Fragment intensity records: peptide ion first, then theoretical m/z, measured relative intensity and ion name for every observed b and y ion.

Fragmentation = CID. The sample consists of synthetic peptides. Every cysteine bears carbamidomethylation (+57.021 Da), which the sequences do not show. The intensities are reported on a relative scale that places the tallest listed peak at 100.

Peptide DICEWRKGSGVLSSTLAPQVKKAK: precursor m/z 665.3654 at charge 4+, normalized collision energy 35
218.150 3 y2+
229.118 4 b2+
237.674 1 y4++
266.845 1 y7+++
287.208 1 y5++
328.218 5 y9+++
346.245 4 y3+
349.168 1 b8+++
351.237 2 y6++
361.901 1 y10+++
378.178 1 b9+++
389.149 10 b3+
390.912 54 y11+++
397.185 1 b10+++
399.763 43 y7++
430.208 1 b11+++
435.282 10 y8++
457.617 3 y13+++
474.340 7 y4+
490.640 2 y14+++
494.737 3 b7++
496.914 5 b13+++
509.647 2 y15+++
518.192 8 b4+
523.248 6 b8++
538.658 6 y16+++
542.348 8 y10++
557.665 5 y17+++
559.607 3 b15+++
566.764 7 b9++
573.408 15 y5+
585.864 9 y11++
595.275 7 b10++
597.302 4 b16+++
600.363 7 y18+++
620.981 13 b17+++
629.380 24 y12++
644.809 20 b11++
652.397 28 y19+++
653.332 14 b18+++
685.922 21 y13++
701.351 23 b12++
701.467 23 y6+
704.271 8 b5+
714.423 28 y20+++
735.456 10 y14++
744.867 11 b13++
757.438 41 y21+++
763.967 12 y15++
771.739 7 b21+++
798.520 100 y7+
807.483 12 y16++
810.781 92 y22+++
814.437 45 b22+++
835.994 19 y17++
838.116 33 b23+++
838.907 64 b15++
848.476 4 y23+++
860.372 17 b6+
869.557 21 y8+
895.449 35 b16++
900.041 8 y18++
930.967 40 b17++
978.092 1 y19++
979.494 3 b18++
982.641 6 y9+
988.467 3 b7+
1043.523 7 b19++
1045.488 4 b8+
1083.688 2 y10+
1093.057 2 b20++
1132.520 2 b9+
1135.653 1 y21++
1157.105 3 b21++
1170.720 1 y11+
1189.542 1 b10+
1215.668 1 y22++
1256.671 1 b23++
1257.753 1 y12+
1288.610 2 b11+
1370.837 1 y13+
1401.694 3 b12+
1469.905 1 y14+
1488.726 1 b13+
1676.806 1 b15+
1860.927 1 b17+

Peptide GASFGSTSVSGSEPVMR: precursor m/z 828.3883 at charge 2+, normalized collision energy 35
306.159 4 y2+
363.166 1 b4+
405.228 1 y3+
420.188 2 b5+
431.708 1 y8++
481.242 1 y9++
502.281 58 y4+
507.220 2 b6+
575.282 1 y11++
608.267 3 b7+
618.798 1 y12++
631.323 18 y5+
647.309 2 y13++
695.299 5 b8+
718.355 14 y6+
720.843 18 y14++
764.359 14 y15++
775.377 50 y7+
794.368 11 b9+
799.878 2 y16++
862.409 100 y8+
881.400 8 b10+
938.421 3 b11+
961.477 26 y9+
1025.453 5 b12+
1048.509 32 y10+
1149.557 16 y11+
1154.496 19 b13+
1236.589 9 y12+
1251.549 1 b14+
1293.610 14 y13+
1350.617 4 b15+
1440.679 1 y14+
1481.658 5 b16+
1527.711 1 y15+

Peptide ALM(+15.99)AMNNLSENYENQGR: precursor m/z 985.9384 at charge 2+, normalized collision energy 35
332.164 3 b3+
360.199 10 y3+
403.201 11 b4+
474.242 22 y4+
534.241 16 b5+
603.284 35 y5+
605.278 3 y10++
648.284 11 b6+
662.300 1 y11++
719.321 2 y12++
762.327 8 b7+
766.348 36 y6+
784.842 4 y13++
875.411 42 b8+
880.391 65 y7+
893.878 12 y15++
950.420 10 y16++
962.443 14 b9+
1009.433 43 y8+
1091.486 15 b10+
1096.465 100 y9+
1205.529 12 b11+
1209.549 15 y10+
1323.592 30 y11+
1368.592 10 b12+
1437.635 32 y12+
1497.635 9 b13+
1568.676 9 y13+
1611.678 5 b14+
1639.713 10 y14+
1739.736 10 b15+
1796.758 7 b16+

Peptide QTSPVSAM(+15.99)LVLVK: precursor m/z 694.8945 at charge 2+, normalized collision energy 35
230.114 19 b2+
246.181 8 y2+
317.146 6 b3+
359.265 36 y3+
395.249 1 y7++
414.198 1 b4+
438.765 1 y8++
458.334 9 y4+
488.299 2 y9++
513.267 5 b5+
536.825 67 y10++
571.418 37 y5+
580.341 43 y11++
600.299 7 b6+
671.336 3 b7+
718.453 21 y6+
789.490 25 y7+
818.371 3 b8+
876.522 100 y8+
931.455 1 b9+
975.591 4 y9+
1030.524 9 b10+
1072.643 63 y10+
1143.608 6 b11+
1159.676 35 y11+
1242.676 8 b12+
1260.723 1 y12+

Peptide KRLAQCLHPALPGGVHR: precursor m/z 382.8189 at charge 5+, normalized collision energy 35
133.434 1 b3+++
143.105 1 b2++
156.593 8 y2++
156.761 8 y4+++
157.113 8 b4+++
175.119 5 y1+
199.647 1 b3++
206.127 2 y3++
208.119 1 y6+++
235.166 5 b4++
253.143 1 b6+++
263.148 1 y5++
269.493 1 y8+++
285.203 1 b2+
290.837 5 b7+++
299.195 1 b5++
301.843 100 y9+++
311.675 22 y6++
312.178 32 y2+
336.524 6 b8+++
347.530 2 y10+++
368.217 12 y7++
368.875 6 b9+++
379.211 1 b6++
385.224 1 y11+++
392.554 2 b10+++
398.287 1 b3+
403.735 2 y8++
411.246 3 y3+
435.753 1 b7++
452.262 16 y9++
462.599 1 b12+++
468.268 5 y4+
469.325 2 b4+
481.254 1 y13+++
481.606 14 b13+++
500.614 15 b14+++
504.282 23 b8++
504.933 18 y14+++
520.791 1 y10++
525.289 7 y5+
533.636 1 b15+++
542.628 1 y15+++
577.333 1 y11++
579.323 4 b16+++
588.327 1 b10++
594.662 1 y16+++
597.383 1 b5+
622.342 11 y6+
644.869 4 b11++
657.348 1 y12++
693.395 1 b12++
721.378 1 y13++
721.906 1 b13++
735.426 1 y7+
750.417 3 b14++
756.896 1 y14++
757.414 1 b6+
806.463 1 y8+
813.438 1 y15++
868.480 1 b16++
870.498 1 b7+
891.489 1 y16++
903.516 1 y9+